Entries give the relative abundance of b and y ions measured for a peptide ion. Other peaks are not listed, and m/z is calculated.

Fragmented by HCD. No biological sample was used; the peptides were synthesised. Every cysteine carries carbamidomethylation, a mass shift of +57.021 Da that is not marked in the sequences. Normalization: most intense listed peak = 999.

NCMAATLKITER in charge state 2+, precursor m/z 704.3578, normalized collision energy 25
175.12 = 380 y1; 275.08 = 999 b2; 304.16 = 87 y2
405.21 = 247 y3; 406.12 = 581 b3; 477.16 = 319 b4
518.29 = 219 y4; 548.20 = 173 b5; 567.32 = 414 y10^2
646.39 = 411 y5; 647.34 = 647 y11^2; 649.24 = 96 b6
759.47 = 378 y6; 762.33 = 92 b7; 860.52 = 737 y7
931.56 = 934 y8; 1002.59 = 878 y9; 1133.63 = 847 y10

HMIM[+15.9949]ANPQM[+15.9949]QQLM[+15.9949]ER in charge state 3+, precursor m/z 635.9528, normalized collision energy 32
175.12 = 135 y1; 265.12 = 105 b4^2; 269.11 = 343 b2
300.64 = 35 b5^2; 304.16 = 122 y2; 357.66 = 71 b6^2
382.19 = 230 b3; 406.18 = 168 b7^2; 451.20 = 143 y3
484.22 = 32 y7^2; 529.23 = 330 b4; 543.73 = 83 b9^2
548.25 = 55 y8^2; 564.28 = 289 y4; 596.78 = 477 y9^2
600.26 = 184 b5; 692.34 = 223 y5; 714.31 = 999 b6
811.36 = 29 b7; 820.40 = 336 y6; 939.42 = 92 b8
967.43 = 315 y7; 1095.49 = 36 y8; 1192.54 = 34 y9

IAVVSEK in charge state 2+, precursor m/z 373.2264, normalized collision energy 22
147.11 = 168 y1; 185.13 = 461 b2; 276.16 = 10 y2
284.20 = 46 b3; 316.68 = 6 y6^2; 363.19 = 100 y3
462.26 = 181 y4; 561.32 = 999 y5; 632.36 = 628 y6

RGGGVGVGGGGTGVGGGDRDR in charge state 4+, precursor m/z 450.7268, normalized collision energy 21
175.12 = 20 y1; 214.12 = 8 b5^2; 242.63 = 26 b6^2
292.17 = 69 b7^2; 320.68 = 95 b8^2; 328.17 = 15 b4
330.50 = 7 y10^3; 349.19 = 24 b9^2; 366.67 = 47 y7^2
377.70 = 8 b10^2; 387.52 = 35 y13^3; 406.53 = 94 y14^3
416.21 = 18 y8^2; 427.24 = 72 b5; 439.55 = 31 y15^3
444.72 = 166 y9^2; 484.26 = 577 b6; 495.24 = 81 y10^2
523.75 = 112 y11^2; 552.26 = 255 y12^2; 580.77 = 302 y13^2
583.33 = 253 b7; 609.28 = 999 y14^2; 640.35 = 58 b8
658.82 = 12 y15^2; 687.33 = 16 y16^2; 697.37 = 12 b9
811.42 = 8 b11

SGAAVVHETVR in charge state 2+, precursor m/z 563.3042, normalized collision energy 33
145.06 = 172 b2; 175.12 = 223 y1; 216.10 = 506 b3
274.19 = 49 y2; 287.14 = 609 b4; 321.17 = 116 y5^2
370.71 = 161 y6^2; 375.24 = 68 y3; 386.20 = 408 b5
420.24 = 195 y7^2; 455.76 = 200 y8^2; 485.27 = 71 b6
491.28 = 223 y9^2; 504.28 = 230 y4; 519.79 = 143 y10^2
622.33 = 69 b7; 641.34 = 746 y5; 740.40 = 999 y6
839.47 = 364 y7; 910.51 = 148 y8

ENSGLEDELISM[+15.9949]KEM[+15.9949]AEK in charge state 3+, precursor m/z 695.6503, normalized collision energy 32
147.11 = 457 y1; 244.09 = 268 b2; 276.16 = 109 y2
347.19 = 161 y3; 493.22 = 257 y8^2; 494.23 = 120 y4
549.76 = 126 y9^2; 606.30 = 164 y10^2; 623.27 = 138 y5
670.83 = 213 y11^2; 728.34 = 404 y12^2; 751.37 = 156 y6
792.86 = 835 y13^2; 849.40 = 236 y14^2; 877.91 = 278 y15^2
898.40 = 102 y7; 921.43 = 999 y16^2; 985.43 = 563 y8
1098.52 = 235 y9; 1211.60 = 91 y10

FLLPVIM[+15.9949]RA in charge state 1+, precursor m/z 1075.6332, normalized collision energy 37
246.16 = 233 y2; 261.16 = 999 b2; 374.24 = 357 b3
471.30 = 260 b4; 570.36 = 453 b5; 683.45 = 141 b6

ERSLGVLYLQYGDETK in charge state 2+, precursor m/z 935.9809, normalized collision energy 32
147.11 = 442 y1; 248.16 = 786 y2; 286.15 = 144 b2
373.18 = 63 b3; 377.20 = 306 y3; 459.76 = 66 b8^2
486.27 = 75 b4; 492.23 = 212 y4; 516.30 = 59 b9^2
543.29 = 61 b5; 549.25 = 690 y5; 642.36 = 404 b6
712.31 = 762 y6; 755.44 = 724 b7; 840.37 = 280 y7
862.93 = 59 b15^2; 871.46 = 275 y15^2; 918.50 = 964 b8
953.46 = 375 y8; 1031.59 = 748 b9; 1116.52 = 264 y9
1159.65 = 999 b10; 1229.60 = 247 y10; 1322.71 = 358 b11
1379.73 = 171 b12; 1385.69 = 142 y12; 1494.76 = 802 b13
1623.80 = 407 b14; 1724.85 = 150 b15

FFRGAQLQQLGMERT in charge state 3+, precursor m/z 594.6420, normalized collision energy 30
120.07 = 69 y1; 268.63 = 6 y4^2; 276.17 = 65 y2
290.16 = 5 b5^2; 295.14 = 6 b2; 297.14 = 4 y5^2
353.68 = 21 y6^2; 354.18 = 92 b6^2; 405.21 = 82 y3
410.73 = 90 b7^2; 417.71 = 6 y7^2; 451.25 = 32 b3
474.76 = 167 b8^2; 508.27 = 7 b4; 536.25 = 102 y4
538.79 = 122 b9^2; 579.30 = 76 b5; 593.27 = 999 y5
595.33 = 130 b10^2; 706.36 = 439 y6; 707.36 = 597 b6
744.39 = 13 y13^2; 820.45 = 266 b7; 834.41 = 380 y7
948.51 = 197 b8; 962.47 = 56 y8; 1075.56 = 17 y9
1076.56 = 112 b9